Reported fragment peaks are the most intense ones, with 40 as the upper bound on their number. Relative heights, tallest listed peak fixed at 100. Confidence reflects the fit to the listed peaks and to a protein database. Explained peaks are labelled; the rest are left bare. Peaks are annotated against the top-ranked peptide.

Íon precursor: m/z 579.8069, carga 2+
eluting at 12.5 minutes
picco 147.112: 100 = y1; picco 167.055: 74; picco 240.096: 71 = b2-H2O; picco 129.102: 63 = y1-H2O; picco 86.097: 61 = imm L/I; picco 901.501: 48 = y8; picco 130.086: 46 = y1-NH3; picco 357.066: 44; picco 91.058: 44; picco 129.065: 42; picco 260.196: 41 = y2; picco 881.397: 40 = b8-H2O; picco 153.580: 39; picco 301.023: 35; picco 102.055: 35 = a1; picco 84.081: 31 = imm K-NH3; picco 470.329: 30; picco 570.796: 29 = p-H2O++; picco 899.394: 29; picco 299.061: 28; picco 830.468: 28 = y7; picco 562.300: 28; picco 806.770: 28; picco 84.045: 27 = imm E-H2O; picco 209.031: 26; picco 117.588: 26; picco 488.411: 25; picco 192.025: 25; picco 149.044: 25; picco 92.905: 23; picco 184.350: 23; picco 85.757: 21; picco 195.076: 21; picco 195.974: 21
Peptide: EQAGVREEIK
Confidence: 90%
Molecular formula: C48H83N15O18; Monoisotopic mass: 1157.6041 Da; Precursor error: -4.1 ppm; Matched intensity: 49%; Bond coverage: 4 of 9; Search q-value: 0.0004; Protein: Uncharacterized protein (NITMOv2_1108, A0A0K2G9K5); Observed mass: 1157.599 Da; Order taken from the database: E1-Q2, G4-E8

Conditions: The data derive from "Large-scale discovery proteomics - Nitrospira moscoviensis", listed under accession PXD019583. Organism(s): Nitrospira moscoviensis. Sample conditions: run type: fraction series; strain: M-1; genome: NZ_CP011801.1; material: cells; medium: NOB mineral salts medium with nitrite; setting: membrane bioreactor, steady state; extract: soluble protein fraction, high pH reversed-phase fractionated; fraction: high pH fraction 8. Proteolysis was carried out with trypsin. Measured on Q Exactive.